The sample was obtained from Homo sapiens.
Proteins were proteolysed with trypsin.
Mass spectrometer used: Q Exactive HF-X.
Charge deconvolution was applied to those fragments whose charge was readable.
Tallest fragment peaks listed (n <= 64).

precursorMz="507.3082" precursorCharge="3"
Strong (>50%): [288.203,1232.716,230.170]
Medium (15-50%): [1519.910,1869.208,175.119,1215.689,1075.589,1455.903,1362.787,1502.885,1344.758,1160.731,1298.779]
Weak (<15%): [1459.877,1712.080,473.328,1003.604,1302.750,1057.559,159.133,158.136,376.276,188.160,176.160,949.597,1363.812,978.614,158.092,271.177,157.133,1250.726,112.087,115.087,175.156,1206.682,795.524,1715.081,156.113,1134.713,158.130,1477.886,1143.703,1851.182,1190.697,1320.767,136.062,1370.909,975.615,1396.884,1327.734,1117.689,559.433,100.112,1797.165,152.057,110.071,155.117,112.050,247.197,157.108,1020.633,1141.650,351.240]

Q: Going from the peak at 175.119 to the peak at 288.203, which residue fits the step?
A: Subtraction gives 113.084, which matches the residue mass of leucine or isoleucine (L/I) (113.084).

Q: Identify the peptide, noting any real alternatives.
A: (+229.16)-NK(+229.16)YRPDLR
Probability: 98%

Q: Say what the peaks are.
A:
112.087: R-NH3 immonium
157.108: y1-H2O
158.092: y1-NH3
175.119: y1
230.170: intact tag
271.177: y2-NH3
288.203: y2
351.240: b2(2+)
1003.604: b4-NH3
1020.633: b4
1117.689: b5
1215.689: b6-NH3
1232.716: b6
1519.910: precursor

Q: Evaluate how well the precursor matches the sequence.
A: m/z calculated: 507.3085. Resulting error: -0.6 ppm.

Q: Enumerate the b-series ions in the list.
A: b2, b4, b5 and b6.

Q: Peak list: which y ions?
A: y1 and y2.